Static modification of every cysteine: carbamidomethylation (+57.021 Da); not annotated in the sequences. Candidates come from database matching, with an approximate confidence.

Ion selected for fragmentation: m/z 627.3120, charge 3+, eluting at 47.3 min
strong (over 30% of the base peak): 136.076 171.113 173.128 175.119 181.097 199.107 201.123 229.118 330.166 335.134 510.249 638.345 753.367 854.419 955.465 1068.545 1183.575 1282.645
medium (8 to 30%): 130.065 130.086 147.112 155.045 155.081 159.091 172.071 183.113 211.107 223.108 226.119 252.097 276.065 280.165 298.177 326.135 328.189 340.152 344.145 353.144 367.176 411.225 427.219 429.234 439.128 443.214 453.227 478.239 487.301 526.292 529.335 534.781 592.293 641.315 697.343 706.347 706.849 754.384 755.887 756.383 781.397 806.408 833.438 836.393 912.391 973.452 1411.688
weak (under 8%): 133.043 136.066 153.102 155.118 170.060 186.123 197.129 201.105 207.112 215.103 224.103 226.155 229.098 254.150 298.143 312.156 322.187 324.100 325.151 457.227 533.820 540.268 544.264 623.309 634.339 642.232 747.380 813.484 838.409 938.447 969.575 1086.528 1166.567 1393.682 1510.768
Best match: GNPTVEVDLTTDKGMFR
Estimated confidence: firm
Alternative assignments: none found
Matched intensity: 73%
Cleavages seen: 15 of 16
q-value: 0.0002
Taxon: Elysia crispata
Observed mass: 1878.914 Da
Order taken from the database: G1-N2
Interpreted peaks:
155.045	b2-NH3
171.113	int. PT-CO
172.071	b2
173.128	int. TV-CO
175.119	y1
181.097	int. PT-H2O
183.113	int. TV-H2O
186.123	int. KG
199.107	int. PT
201.123	int. TV
211.107	int. VE-H2O
215.103	int. VD
229.118	int. VE
252.097	b3-NH3
280.165	int. PTV-H2O
298.177	int. PTV
312.156	int. TVE-H2O
322.187	y2
326.135	int. EVD-H2O
328.189	int. VEV
330.166	int. TVE
344.145	int. EVD
353.144	b4-NH3
427.219	int. PTVE
429.234	int. TVEV
443.214	int. VEVD
453.227	y3
457.227	int. EVDL
478.239	y8^2+
510.249	y4
534.781	y9^2+
592.293	y10^2+
638.345	y5
641.315	int. PTVEVD
697.343	b7
706.347	y12^2+
706.849	y12^2+ isotope
753.367	y6
755.887	y13^2+
756.383	y13^2+ isotope
806.408	y14^2+
854.419	y7
938.447	y8-NH3
955.465	y8
1068.545	y9
1183.575	y10
1282.645	y11
1393.682	y12-H2O
1411.688	y12
1510.768	y13

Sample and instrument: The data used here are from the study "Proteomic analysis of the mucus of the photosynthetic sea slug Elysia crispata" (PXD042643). In terms of species, the sample is from Elysia crispata. Experimental condition: material: mucus; time: adult. The enzyme used for digestion was trypsin. How were the spectra acquired? On Q Exactive, using HCD.